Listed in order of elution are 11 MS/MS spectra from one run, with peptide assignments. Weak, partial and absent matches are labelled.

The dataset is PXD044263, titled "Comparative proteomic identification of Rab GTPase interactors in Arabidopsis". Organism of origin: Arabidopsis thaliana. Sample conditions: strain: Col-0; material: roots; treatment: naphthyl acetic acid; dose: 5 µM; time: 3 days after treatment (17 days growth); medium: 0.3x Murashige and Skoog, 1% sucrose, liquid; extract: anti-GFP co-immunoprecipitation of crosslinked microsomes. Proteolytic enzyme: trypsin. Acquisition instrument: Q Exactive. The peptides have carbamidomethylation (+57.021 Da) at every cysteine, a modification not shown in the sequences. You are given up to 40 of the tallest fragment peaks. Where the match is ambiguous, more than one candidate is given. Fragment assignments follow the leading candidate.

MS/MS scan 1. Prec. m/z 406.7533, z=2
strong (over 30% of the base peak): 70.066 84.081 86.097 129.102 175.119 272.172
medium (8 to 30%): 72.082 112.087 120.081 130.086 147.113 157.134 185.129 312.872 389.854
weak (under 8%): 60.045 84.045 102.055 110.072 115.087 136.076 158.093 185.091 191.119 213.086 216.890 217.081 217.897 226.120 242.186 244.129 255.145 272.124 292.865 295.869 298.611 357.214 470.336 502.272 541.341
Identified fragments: none
Top candidate: unidentified

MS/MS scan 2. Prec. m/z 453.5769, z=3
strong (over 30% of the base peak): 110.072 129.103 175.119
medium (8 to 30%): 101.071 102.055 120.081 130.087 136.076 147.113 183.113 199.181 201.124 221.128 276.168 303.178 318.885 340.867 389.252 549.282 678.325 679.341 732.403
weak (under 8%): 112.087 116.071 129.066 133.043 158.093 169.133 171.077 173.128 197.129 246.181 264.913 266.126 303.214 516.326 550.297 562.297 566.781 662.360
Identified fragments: 175.119 [y1 +R], 303.214 [y2 +K], 516.326 [y4 +NV], 732.403 [y6 +SE], 158.093 [y1-NH3], 221.128 [a2], 101.071 [imm. Q], 102.055 [imm. E], 110.072 [imm. H], 112.087 [imm. R-NH3], 120.081 [imm. F]
Top candidate: TFHQISENVKR (0.75)

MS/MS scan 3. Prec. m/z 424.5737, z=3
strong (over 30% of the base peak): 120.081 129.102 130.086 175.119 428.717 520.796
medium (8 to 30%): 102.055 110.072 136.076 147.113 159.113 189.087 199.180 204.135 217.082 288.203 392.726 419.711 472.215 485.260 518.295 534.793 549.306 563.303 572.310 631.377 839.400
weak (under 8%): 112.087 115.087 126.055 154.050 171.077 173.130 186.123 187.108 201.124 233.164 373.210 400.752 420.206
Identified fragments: 147.113 [y1 +K], 204.135 [y2 +G], 400.752 [y7^2], 472.215 [b4], 428.717 [b7^2 +LRD], 485.260 [b8^2 +L], 534.793 [b9^2 +V], 563.303 [b10^2 +G], 129.102 [y1-H2O], 130.086 [y1-NH3], 186.123 [y2-H2O], 187.108 [y2-NH3], 839.400 [b7-NH3], 419.711 [b7-H2O^2], 420.206 [b7-NH3^2], 102.055 [a1], 112.087 [imm. R-NH3]
Top candidate: ERGELRDLVGK (0.90)
Formula: C53H94N18O18 | Theoretical neutral mass: 1270.6993 Da | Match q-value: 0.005 | Order not fixed by the main ion series: E1-E4, L5-D7

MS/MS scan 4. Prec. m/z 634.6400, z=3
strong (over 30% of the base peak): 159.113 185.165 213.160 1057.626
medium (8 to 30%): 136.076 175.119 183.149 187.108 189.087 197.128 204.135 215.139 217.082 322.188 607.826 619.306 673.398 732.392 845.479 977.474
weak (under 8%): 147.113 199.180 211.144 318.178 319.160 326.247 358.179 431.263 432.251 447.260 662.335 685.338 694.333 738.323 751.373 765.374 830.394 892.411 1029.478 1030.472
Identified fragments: 147.113 [y1 +K], 204.135 [y2 +G], 447.260 [y4 +RS], 187.108 [b2 +SV], 977.474 [b9], 159.113 [a2]
Top candidate: SVVSWTAM[Oxidation]VNGCFRSGK (0.25); else ELEEADYPLRHPEFR with an M+1 precursor (0.15)

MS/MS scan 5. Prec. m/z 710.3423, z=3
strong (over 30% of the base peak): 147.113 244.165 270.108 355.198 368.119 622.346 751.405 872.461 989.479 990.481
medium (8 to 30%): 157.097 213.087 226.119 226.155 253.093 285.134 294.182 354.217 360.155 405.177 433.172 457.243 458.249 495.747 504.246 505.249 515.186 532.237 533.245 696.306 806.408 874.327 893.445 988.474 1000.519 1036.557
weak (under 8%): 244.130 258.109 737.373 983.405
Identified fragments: none
Top candidate: unknown

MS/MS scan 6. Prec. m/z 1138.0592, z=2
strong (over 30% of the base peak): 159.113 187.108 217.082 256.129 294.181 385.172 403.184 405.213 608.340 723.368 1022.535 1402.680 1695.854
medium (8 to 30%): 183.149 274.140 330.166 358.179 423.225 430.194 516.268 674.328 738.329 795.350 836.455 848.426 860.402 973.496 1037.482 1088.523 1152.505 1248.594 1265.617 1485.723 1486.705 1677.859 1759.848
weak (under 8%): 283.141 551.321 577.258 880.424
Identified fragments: none
Top candidate: no reliable match

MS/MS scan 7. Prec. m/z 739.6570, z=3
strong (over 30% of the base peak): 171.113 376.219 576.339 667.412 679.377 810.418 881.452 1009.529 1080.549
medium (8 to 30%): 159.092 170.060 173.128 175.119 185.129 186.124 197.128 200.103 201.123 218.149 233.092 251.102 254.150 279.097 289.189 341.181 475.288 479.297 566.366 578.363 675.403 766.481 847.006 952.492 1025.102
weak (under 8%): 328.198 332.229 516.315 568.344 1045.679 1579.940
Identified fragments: none
Top candidate: not identified

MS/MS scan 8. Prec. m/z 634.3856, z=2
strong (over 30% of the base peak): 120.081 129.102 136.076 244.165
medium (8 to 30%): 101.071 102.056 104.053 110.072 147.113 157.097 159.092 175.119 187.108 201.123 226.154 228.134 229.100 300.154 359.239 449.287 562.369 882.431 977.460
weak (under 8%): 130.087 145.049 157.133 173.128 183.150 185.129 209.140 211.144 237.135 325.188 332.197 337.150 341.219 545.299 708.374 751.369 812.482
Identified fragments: 147.113 [y1 +K], 244.165 [y2 +P], 812.482 [y7], 157.097 [b2 +GV], 130.087 [y1-NH3], 226.154 [y2-H2O], 325.188 [b4-H2O], 129.102 [a2], 341.219 [int(LVQ)], 101.071 [imm. Q]
Top candidate: GVVSLVQLLDPK (0.75)

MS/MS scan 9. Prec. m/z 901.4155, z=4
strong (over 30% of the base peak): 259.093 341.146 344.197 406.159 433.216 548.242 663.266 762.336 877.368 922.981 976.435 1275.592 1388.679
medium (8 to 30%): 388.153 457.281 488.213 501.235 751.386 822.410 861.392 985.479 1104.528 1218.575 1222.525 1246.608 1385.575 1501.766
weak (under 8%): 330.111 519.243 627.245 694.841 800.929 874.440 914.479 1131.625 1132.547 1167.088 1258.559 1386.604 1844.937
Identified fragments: none
Top candidate: unassigned

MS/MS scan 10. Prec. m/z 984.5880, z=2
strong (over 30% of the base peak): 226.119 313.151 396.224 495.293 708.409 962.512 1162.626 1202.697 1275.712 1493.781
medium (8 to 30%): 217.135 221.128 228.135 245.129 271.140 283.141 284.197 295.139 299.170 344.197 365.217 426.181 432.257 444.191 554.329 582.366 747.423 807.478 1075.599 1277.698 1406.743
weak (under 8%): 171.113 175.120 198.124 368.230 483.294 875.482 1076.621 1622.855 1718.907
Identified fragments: 365.217 [y3 +FAK], 708.409 [y6 +PFV], 807.478 [y7 +V], 1202.697 [y11], 171.113 [b2 +VA], 284.197 [b3 +I], 582.366 [b6 +VQA], 271.140 [int(QAA)], 283.141 [int(PQG)], 299.170 [int(VQA)], 344.197 [int(VPF)], 396.224 [int(LPQG)], 495.293 [int(PQGIV)]
Top candidate: VAIVQAALPQGIVPFVFAK (0.90)
Formula: C96H154N22O22 | Theoretical neutral mass: 1967.1608 Da | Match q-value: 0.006 | Order not fixed by the main ion series: V1-A2, V4-A6, A7-L8, P9-I12, P14-V16, F17-K19
Further peaks fit a co-eluting peptide: TFPQSMISLSQAMISLGR/2 at m/z 984.01, with 175.120 [y1], 432.257 [y4], 747.423 [y7], 875.482 [y8], 962.512 [y9], 1075.599 [y10], 1162.626 [y11], 1275.712 [y12], 1493.781 [y14], 1718.907 [y16]

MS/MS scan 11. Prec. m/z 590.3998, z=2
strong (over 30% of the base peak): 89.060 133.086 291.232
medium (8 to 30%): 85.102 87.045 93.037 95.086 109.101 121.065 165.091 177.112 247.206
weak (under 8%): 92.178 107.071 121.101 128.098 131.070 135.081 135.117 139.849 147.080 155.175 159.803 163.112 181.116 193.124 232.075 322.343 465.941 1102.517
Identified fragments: none
Top candidate: no confident match